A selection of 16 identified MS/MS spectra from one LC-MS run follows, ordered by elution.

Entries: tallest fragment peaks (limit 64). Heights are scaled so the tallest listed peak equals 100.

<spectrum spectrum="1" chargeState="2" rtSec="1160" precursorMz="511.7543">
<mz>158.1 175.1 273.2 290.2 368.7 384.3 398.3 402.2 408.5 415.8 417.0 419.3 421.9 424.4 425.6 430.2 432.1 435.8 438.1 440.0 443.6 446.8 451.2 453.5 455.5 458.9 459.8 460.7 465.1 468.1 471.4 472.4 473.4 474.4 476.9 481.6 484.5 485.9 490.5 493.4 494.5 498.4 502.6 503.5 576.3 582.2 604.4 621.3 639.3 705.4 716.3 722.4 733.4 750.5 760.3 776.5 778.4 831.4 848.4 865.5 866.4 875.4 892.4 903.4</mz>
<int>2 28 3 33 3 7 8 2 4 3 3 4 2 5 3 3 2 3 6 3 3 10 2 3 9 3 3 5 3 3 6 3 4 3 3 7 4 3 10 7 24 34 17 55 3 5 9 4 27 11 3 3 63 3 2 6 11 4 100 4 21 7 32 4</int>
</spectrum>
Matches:
1) INRGYEDR: 99%
Chemical formula: C42H67N15O15
Fragment annotation: {"y1-NH3": 158.1, "y1": 175.1, "y2-NH3": 273.2, "y2": 290.2, "b3": 384.3, "y6²⁺": 398.3, "y3-NH3": 402.2, "y3": 419.3, "y7²⁺": 455.5, "precursor-H2O²⁺": 502.6, "y4": 582.2, "b5": 604.4, "y5-H2O": 621.3, "y5": 639.3, "a6": 705.4, "b6-NH3": 716.3, "b6": 733.4, "y6-NH3": 778.4, "b7-NH3": 831.4, "b7": 848.4, "y7-NH3": 892.4}

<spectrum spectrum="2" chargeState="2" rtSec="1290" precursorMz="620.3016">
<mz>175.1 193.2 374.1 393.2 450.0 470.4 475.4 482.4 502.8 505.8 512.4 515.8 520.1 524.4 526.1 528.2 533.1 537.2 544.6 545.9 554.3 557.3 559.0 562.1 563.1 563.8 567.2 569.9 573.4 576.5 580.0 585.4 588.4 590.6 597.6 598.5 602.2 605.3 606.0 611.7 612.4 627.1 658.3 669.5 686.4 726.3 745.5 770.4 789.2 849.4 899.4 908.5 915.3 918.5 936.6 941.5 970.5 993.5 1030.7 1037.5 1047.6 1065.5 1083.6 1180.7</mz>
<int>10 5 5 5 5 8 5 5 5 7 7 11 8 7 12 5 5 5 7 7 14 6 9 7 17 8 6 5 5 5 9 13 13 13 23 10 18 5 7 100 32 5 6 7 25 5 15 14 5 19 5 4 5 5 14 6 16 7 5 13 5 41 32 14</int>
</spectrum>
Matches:
1) RLAESEYSER: 99%
Chemical formula: C51H82N16O20
Fragment annotation: {"y1": 175.1, "y3-NH3": 374.1, "b4": 470.4, "y4-NH3": 537.2, "y4": 554.3, "b5": 557.3, "precursor-H2O²⁺": 611.7, "b6": 686.4, "y6": 770.4, "b7": 849.4, "y7": 899.4, "a8": 908.5, "b8-H2O": 918.5, "b8": 936.6, "y8": 970.5, "a9": 1037.5, "b9-H2O": 1047.6, "b9": 1065.5, "y9": 1083.6}

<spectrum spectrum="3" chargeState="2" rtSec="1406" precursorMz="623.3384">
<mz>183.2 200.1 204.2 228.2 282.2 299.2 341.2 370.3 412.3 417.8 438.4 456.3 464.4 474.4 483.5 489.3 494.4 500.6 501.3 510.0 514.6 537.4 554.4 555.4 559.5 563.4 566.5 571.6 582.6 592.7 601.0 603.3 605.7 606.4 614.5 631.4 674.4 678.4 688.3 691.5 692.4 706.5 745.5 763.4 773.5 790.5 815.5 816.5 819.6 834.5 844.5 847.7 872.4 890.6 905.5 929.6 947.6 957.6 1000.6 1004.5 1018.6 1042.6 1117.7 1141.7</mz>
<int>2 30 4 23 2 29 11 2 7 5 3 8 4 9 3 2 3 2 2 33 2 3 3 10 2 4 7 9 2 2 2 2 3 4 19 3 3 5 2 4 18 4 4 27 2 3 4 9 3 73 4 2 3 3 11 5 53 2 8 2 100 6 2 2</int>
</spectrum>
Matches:
1) NIAIAAHVDHGK: 99%
Chemical formula: C54H88N18O16
Fragment annotation: {"a2": 200.1, "y2": 204.2, "b2": 228.2, "b3-NH3": 282.2, "b3": 299.2, "y3": 341.2, "b4": 412.3, "y8²⁺": 417.8, "y4": 456.3, "y9²⁺": 474.4, "b5": 483.5, "y10²⁺": 510.0, "b6": 554.4, "y5": 555.4, "y11²⁺": 566.5, "precursor-H2O²⁺": 614.5, "b7": 691.5, "y6": 692.4, "y7-H2O": 745.5, "y7": 763.4, "b8-NH3": 773.5, "b8": 790.5, "y8-H2O": 816.5, "y8": 834.5, "b9": 905.5, "y9-H2O": 929.6, "y9": 947.6, "y10-H2O": 1000.6, "y10": 1018.6, "b10": 1042.6}

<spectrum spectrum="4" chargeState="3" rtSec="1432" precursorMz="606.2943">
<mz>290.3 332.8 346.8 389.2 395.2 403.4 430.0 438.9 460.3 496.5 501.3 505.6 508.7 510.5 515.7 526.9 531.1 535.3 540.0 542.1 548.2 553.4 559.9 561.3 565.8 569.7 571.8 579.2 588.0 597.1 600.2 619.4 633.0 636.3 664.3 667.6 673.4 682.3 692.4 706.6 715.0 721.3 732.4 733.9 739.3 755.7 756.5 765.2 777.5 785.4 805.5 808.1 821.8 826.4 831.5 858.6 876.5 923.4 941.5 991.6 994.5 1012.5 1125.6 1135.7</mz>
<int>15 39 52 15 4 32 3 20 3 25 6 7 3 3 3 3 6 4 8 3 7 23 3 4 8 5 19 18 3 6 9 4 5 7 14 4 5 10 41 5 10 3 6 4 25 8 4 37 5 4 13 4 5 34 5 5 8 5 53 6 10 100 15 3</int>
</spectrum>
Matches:
1) HRNGNIIADSGEGYASR: 99%
Chemical formula: C74H117N27O27
Fragment annotation: {"b5²⁺": 290.3, "b6²⁺": 346.8, "b7²⁺": 403.4, "b8²⁺": 438.9, "b9²⁺": 496.5, "y5-H2O": 535.3, "b10²⁺": 540.0, "y5": 553.4, "b5-H2O": 561.3, "b5": 579.2, "precursor-H2O³⁺": 600.2, "b12²⁺": 633.0, "y6-H2O or a6": 664.3, "y6": 682.3, "b6": 692.4, "y7": 739.3, "a7": 777.5, "b7": 805.5, "b16²⁺": 821.8, "y8": 826.4, "b8": 876.5, "y9-H2O": 923.4, "y9": 941.5, "b9": 991.6, "y10": 1012.5, "y11": 1125.6, "b11": 1135.7}

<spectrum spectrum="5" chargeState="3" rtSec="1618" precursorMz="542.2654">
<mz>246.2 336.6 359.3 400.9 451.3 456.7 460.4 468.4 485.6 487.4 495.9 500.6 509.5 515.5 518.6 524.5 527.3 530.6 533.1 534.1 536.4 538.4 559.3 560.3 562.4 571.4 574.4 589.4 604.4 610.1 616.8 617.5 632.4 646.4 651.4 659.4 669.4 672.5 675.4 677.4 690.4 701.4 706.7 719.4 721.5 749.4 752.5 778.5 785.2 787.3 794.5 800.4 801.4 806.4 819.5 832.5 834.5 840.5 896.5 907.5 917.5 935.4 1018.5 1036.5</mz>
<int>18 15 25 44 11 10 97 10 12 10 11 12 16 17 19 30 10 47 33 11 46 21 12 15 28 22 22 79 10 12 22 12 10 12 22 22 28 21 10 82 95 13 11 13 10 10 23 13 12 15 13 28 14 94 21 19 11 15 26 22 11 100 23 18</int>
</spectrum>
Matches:
1) ERLYDEETETLAR: 99%
Chemical formula: C68H109N19O27
Fragment annotation: {"y2": 246.2, "y3": 359.3, "y4": 460.4, "b7²⁺": 468.4, "precursor-H2O³⁺": 536.4, "b4": 562.4, "y5-H2O": 571.4, "b9-H2O²⁺": 574.4, "y5": 589.4, "b5-H2O": 659.4, "b5": 677.4, "y6 or b11²⁺": 690.4, "b6": 806.4, "y7": 819.5, "b7-H2O": 917.5, "b7": 935.4, "b8-H2O": 1018.5, "b8": 1036.5}

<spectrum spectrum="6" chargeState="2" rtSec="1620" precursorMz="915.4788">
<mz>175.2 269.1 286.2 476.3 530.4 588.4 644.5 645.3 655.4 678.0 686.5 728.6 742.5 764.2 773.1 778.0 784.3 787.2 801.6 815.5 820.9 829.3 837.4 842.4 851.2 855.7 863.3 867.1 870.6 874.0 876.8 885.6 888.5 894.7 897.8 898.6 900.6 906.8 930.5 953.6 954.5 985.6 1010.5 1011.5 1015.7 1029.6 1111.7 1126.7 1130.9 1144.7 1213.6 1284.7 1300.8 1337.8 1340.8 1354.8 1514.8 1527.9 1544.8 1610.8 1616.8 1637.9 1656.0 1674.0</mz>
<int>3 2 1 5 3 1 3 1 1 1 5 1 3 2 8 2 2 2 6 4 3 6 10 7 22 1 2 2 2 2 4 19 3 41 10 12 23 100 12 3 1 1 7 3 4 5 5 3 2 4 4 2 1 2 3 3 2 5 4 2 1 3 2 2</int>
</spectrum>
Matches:
1) ERPFREDVPVETVTR: 99%
Chemical formula: C79H128N24O26
Fragment annotation: {"y1": 175.2, "b2": 286.2, "y4": 476.3, "b4": 530.4, "y13²⁺": 773.1, "b13²⁺": 778.0, "y7": 801.6, "b6": 815.5, "y14²⁺": 851.2, "y8": 900.6, "precursor-H2O²⁺": 906.8, "b7": 930.5, "y9": 1015.7, "b8": 1029.6, "y10": 1144.7, "b11-NH3": 1337.8, "b11": 1354.8, "y13-NH3": 1527.9, "y13": 1544.8, "b14-H2O": 1637.9, "b14": 1656.0}

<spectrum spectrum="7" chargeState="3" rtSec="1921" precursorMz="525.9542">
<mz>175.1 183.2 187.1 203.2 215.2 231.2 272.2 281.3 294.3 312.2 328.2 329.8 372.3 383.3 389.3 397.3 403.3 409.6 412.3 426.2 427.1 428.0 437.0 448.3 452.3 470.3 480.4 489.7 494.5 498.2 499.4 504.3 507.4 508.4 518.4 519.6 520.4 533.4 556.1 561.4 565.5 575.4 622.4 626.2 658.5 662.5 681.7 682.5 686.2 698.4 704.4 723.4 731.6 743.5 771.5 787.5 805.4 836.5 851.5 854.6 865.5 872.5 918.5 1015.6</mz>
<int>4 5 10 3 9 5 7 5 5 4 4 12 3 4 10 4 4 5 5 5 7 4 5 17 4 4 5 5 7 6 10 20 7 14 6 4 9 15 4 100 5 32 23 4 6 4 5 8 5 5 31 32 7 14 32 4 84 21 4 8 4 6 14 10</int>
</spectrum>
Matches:
1) RGAYLPITEADLTR: 99%
Chemical formula: C69H114N20O22
Fragment annotation: {"y1": 175.1, "b6²⁺": 329.8, "y3": 389.3, "y7²⁺": 403.3, "b4": 448.3, "y9-H2O²⁺": 499.4, "y4": 504.3, "y9²⁺": 508.4, "a5": 533.4, "b5": 561.4, "y5": 575.4, "b6": 658.5, "y6": 704.4, "a7": 743.5, "b7": 771.5, "y7": 805.4, "b8": 872.5, "y8": 918.5, "y9": 1015.6}

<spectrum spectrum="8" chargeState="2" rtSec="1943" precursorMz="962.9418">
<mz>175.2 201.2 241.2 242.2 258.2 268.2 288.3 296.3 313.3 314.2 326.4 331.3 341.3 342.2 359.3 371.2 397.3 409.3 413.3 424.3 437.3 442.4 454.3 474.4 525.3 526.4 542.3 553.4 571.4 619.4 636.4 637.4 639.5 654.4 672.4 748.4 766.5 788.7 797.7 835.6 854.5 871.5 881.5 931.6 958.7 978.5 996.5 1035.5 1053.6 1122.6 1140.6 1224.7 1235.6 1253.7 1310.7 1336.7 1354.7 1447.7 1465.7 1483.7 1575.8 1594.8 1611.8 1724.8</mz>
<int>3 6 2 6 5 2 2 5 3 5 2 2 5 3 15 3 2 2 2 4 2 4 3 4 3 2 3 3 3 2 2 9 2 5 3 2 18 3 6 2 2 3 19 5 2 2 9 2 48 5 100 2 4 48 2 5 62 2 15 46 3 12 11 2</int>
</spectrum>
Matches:
1) EALQETLSGDDEYDALR: 99%
Chemical formula: C80H125N21O34
Fragment annotation: {"y1": 175.2, "b2": 201.2, "y2": 288.3, "b3-H2O": 296.3, "b3": 314.2, "y3-H2O": 341.3, "y3": 359.3, "b4-H2O": 424.3, "b4": 442.4, "y4": 474.4, "b5-H2O": 553.4, "b5": 571.4, "y5-H2O": 619.4, "y5": 637.4, "b6-H2O": 654.4, "b6": 672.4, "y6-H2O": 748.4, "y6": 766.5, "b8-H2O": 854.5, "y7": 881.5, "y8-H2O": 978.5, "y8": 996.5, "y9-H2O": 1035.5, "y9": 1053.6, "y10-H2O": 1122.6, "y10": 1140.6, "y11-H2O": 1235.6, "y11": 1253.7, "y12-H2O": 1336.7, "y12": 1354.7, "y13-H2O": 1465.7, "y13": 1483.7, "y14-NH3": 1594.8, "y14": 1611.8, "y15": 1724.8}

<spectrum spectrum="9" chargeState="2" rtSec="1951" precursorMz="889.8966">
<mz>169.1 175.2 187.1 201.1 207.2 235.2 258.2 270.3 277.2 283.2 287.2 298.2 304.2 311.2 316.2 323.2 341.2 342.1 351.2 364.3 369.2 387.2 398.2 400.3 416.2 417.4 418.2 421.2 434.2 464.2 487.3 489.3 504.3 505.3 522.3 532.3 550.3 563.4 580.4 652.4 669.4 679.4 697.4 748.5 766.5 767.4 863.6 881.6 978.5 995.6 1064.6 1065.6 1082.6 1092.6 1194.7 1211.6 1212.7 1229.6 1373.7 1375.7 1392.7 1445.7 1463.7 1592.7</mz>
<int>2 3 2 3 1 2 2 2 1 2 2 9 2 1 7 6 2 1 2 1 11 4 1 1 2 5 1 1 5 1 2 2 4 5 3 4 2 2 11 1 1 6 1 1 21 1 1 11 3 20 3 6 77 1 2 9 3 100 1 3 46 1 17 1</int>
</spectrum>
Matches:
1) EGEAYFSNDSVYLER: 99%
Chemical formula: C78H111N19O29
Fragment annotation: {"y1": 175.2, "b2": 187.1, "b3-H2O": 298.2, "y2": 304.2, "b3": 316.2, "b4-H2O": 369.2, "b4": 387.2, "y3": 417.4, "y3+i": 418.2, "a5": 522.3, "b5-H2O": 532.3, "b5": 550.3, "y4": 580.4, "b6": 697.4, "y6": 766.5, "y6+i": 767.4, "y7": 881.6, "y8-NH3": 978.5, "y8": 995.6, "y9-H2O": 1064.6, "y9-NH3": 1065.6, "y9": 1082.6, "y10-H2O": 1211.6, "y10": 1229.6, "y11-NH3": 1375.7, "y11": 1392.7, "y12": 1463.7}

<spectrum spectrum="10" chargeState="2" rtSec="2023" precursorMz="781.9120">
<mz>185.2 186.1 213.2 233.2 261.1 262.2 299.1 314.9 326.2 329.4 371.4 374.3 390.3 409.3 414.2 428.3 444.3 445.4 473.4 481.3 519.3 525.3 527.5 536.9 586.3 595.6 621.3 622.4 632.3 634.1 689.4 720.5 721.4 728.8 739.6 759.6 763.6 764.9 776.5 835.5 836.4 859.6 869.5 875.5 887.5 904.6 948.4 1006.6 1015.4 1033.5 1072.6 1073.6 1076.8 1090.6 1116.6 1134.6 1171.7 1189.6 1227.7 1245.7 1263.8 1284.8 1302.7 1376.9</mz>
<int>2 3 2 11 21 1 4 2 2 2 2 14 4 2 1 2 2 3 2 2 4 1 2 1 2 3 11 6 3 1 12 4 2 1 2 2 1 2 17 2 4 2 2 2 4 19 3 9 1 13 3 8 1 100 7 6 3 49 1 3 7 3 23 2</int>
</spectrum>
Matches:
1) FLLVGEQSGLEQSR: 99%
Chemical formula: C68H111N19O23
Fragment annotation: {"a2": 233.2, "b2": 261.1, "b3": 374.3, "y3": 390.3, "a4": 445.4, "b4": 473.4, "y4": 519.3, "y11²⁺": 595.6, "y5": 632.3, "y6": 689.4, "y7": 776.5, "y8-NH3": 887.5, "y8": 904.6, "y9": 1033.5, "y10-H2O": 1072.6, "y10-NH3": 1073.6, "y10": 1090.6, "y11-H2O": 1171.7, "y11": 1189.6, "y12": 1302.7}

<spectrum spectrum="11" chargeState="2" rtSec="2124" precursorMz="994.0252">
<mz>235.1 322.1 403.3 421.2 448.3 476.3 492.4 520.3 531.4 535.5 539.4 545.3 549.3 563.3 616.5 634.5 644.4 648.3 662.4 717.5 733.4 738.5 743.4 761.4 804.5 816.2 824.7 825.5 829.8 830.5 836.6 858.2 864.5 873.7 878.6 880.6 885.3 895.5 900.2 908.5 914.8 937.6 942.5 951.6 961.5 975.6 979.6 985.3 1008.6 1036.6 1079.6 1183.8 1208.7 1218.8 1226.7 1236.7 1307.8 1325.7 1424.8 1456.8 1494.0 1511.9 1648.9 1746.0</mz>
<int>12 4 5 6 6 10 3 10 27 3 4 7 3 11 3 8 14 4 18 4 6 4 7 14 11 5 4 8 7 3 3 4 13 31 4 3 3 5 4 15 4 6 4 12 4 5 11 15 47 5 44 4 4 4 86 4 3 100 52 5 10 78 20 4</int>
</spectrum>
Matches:
1) IGAPHSVVFAGFSADALATR: 99%
Chemical formula: C90H139N25O26
Fragment annotation: {"a5": 448.3, "b5": 476.3, "y5": 531.4, "a6": 535.5, "b6-H2O": 545.3, "b6": 563.3, "a7": 634.5, "b7-H2O": 644.4, "b7": 662.4, "y7": 717.5, "a8": 733.4, "b8-H2O": 743.4, "b8": 761.4, "y8": 804.5, "y17-H2O²⁺": 864.5, "y17²⁺": 873.7, "a9": 880.6, "y18-H2O²⁺": 900.2, "b9": 908.5, "y19²⁺": 937.6, "y9": 951.6, "b10-H2O": 961.5, "b10": 979.6, "precursor-H2O²⁺": 985.3, "y10": 1008.6, "b11": 1036.6, "y11": 1079.6, "b12": 1183.8, "y12-H2O": 1208.7, "y12": 1226.7, "y13-H2O": 1307.8, "y13": 1325.7, "y14": 1424.8, "b15": 1456.8, "y15": 1511.9, "y16": 1648.9, "y17": 1746.0}

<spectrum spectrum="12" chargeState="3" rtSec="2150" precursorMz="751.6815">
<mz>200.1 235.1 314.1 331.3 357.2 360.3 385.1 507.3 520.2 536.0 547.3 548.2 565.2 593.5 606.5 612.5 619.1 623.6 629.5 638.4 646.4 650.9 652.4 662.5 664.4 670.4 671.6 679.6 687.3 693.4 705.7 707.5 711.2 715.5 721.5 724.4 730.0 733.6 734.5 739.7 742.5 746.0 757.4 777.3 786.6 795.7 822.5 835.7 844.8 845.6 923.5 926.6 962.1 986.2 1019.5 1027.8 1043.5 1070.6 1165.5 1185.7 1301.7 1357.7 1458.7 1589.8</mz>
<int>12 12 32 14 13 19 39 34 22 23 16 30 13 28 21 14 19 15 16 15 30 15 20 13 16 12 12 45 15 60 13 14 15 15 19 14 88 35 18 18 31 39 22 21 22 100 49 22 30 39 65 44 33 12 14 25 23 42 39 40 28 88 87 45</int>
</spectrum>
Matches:
1) QAMAYVMTGDDFTESVFKGR: 99%
Chemical formula: C98H149N25O32S2
Fragment annotation: {"b2": 200.1, "b3-NH3": 314.1, "b3": 331.3, "y3": 360.3, "y4": 507.3, "y9²⁺": 536.0, "b5-H2O": 547.3, "b5-NH3": 548.2, "b5": 565.2, "y10²⁺": 593.5, "y5": 606.5, "b6-H2O": 646.4, "y11²⁺": 650.9, "b6": 664.4, "y12-H2O²⁺": 670.4, "y12²⁺": 679.6, "y6": 693.4, "b13-H2O²⁺": 707.5, "y13²⁺": 730.0, "precursor-H2O³⁺": 746.0, "b7-H2O": 777.3, "y14-H2O²⁺": 786.6, "y14²⁺": 795.7, "y7": 822.5, "y15²⁺": 844.8, "y8": 923.5, "y16²⁺": 926.6, "y17²⁺": 962.1, "y18²⁺": 1027.8, "y9": 1070.6, "y10": 1185.7, "y12": 1357.7, "y13": 1458.7, "y14": 1589.8}

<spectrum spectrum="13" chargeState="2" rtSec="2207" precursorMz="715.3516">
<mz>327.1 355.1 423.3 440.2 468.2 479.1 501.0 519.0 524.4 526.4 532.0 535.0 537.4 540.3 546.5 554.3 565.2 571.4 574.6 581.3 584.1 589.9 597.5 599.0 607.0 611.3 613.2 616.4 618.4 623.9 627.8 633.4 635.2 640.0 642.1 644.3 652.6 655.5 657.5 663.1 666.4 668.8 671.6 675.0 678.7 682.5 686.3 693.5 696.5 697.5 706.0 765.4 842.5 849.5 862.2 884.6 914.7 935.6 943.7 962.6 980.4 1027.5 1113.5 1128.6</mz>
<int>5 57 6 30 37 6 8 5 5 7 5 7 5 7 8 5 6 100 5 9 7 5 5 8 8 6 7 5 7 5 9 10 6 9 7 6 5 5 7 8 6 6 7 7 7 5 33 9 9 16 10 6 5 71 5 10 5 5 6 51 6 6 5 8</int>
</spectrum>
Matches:
1) [Gln->pyro-Glu]-QENLLYDPEIGR: 90%
Chemical formula: C63H96N16O22
Fragment annotation: {"a3": 327.1, "b3": 355.1, "a4": 440.2, "b4": 468.2, "y5-NH3": 554.3, "y5": 571.4, "b5": 581.3, "y6": 686.3, "y7": 849.5, "y8": 962.6}

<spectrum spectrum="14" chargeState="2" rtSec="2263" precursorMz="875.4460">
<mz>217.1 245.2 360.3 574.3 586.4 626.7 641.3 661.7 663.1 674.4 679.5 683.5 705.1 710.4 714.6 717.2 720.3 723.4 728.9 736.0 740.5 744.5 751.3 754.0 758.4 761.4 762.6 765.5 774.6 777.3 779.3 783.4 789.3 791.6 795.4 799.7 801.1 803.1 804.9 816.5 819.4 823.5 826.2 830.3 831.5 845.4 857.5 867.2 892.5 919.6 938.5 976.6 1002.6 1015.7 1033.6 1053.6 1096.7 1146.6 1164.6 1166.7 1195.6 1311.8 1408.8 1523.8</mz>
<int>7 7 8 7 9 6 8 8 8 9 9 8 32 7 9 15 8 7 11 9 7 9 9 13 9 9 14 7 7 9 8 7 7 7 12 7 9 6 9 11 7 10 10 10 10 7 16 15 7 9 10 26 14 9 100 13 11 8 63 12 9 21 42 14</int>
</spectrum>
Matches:
1) ILDPFMGGGTSLVEASR: 99%
Chemical formula: C76H124N20O25S
Fragment annotation: {"y2-NH3": 245.2, "b5": 586.4, "y6": 674.4, "y14²⁺": 705.1, "y7-NH3": 744.5, "y7": 761.4, "y15²⁺": 762.6, "b7": 774.6, "b8": 831.5, "y8-NH3": 845.4, "y9": 919.6, "y10": 976.6, "y11": 1033.6, "y12-H2O": 1146.6, "y12": 1164.6, "y13": 1311.8, "y14": 1408.8, "y15": 1523.8}

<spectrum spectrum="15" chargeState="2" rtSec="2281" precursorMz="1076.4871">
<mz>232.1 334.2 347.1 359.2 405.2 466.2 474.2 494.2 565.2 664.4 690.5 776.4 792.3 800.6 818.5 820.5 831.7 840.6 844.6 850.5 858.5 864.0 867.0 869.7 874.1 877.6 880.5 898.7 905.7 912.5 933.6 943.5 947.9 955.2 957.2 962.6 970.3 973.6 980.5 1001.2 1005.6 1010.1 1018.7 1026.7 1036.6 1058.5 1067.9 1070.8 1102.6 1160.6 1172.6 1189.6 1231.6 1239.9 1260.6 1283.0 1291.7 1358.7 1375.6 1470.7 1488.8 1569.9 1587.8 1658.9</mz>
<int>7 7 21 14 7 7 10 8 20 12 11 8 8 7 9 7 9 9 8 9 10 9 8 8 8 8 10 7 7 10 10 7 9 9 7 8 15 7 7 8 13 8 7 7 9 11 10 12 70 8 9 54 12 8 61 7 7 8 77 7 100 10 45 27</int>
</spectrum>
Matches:
1) C[Carbamidomethyl]ADFAVLDASPWEESDAIR: 99%
Chemical formula: C93H138N24O33S
Fragment annotation: {"b2": 232.1, "b3": 347.1, "y3": 359.2, "a4": 466.2, "y4": 474.2, "b4": 494.2, "b5": 565.2, "b6": 664.4, "y6": 690.5, "y8": 1005.6, "y9": 1102.6, "y10-NH3": 1172.6, "y10": 1189.6, "y11": 1260.6, "y12-NH3": 1358.7, "y12": 1375.6, "y13-H2O": 1470.7, "y13": 1488.8, "y14-H2O": 1569.9, "y14": 1587.8, "y15": 1658.9}

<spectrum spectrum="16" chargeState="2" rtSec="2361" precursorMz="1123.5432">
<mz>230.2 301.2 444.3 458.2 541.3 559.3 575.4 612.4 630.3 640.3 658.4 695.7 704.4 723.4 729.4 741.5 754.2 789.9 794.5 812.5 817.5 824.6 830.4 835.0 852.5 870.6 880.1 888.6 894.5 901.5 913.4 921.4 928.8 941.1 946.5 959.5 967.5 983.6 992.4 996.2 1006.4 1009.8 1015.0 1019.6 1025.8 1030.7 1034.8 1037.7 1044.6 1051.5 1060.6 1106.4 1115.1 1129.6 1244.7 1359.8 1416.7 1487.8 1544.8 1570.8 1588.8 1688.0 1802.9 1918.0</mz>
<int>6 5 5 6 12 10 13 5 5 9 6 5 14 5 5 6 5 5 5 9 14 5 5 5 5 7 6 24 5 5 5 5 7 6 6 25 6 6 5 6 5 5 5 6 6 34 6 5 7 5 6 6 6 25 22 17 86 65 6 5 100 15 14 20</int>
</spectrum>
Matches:
1) TAGVDDVTAGDDVAAALETAVER: 99%
Chemical formula: C92H152N26O39
Fragment annotation: {"b3": 230.2, "a4": 301.2, "b5": 444.3, "b6-H2O": 541.3, "b6": 559.3, "y5": 575.4, "a7": 630.3, "b7-H2O": 640.3, "b7": 658.4, "y6": 704.4, "b8-H2O": 741.5, "b9-H2O": 812.5, "y7": 817.5, "b9": 830.4, "y8": 888.6, "y9 or y19²⁺": 959.5, "y10": 1030.7, "y21²⁺": 1037.7, "y11": 1129.6, "y12": 1244.7, "y13": 1359.8, "y14": 1416.7, "y15": 1487.8, "y16-H2O": 1570.8, "y16": 1588.8, "y17": 1688.0, "y18": 1802.9, "y19": 1918.0}

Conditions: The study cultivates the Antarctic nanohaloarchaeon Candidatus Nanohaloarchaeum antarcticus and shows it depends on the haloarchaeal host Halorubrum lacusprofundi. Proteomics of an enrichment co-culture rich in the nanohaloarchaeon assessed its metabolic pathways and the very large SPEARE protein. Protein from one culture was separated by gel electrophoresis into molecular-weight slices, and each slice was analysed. Sample conditions: run type: fraction series; organism: Candidatus Nanohaloarchaeum antarcticus with Halorubrum lacusprofundi (enrichment co-culture); material: cells (whole cell protein extract); extract: SDS-PAGE gel slice, in-gel trypsin digest; fraction: gel slice 95-175 kDa. The sample was digested using trypsin. Instrument of acquisition: Orbitrap Fusion Lumos. MS2 resolution: low (0.5 m/z tolerance).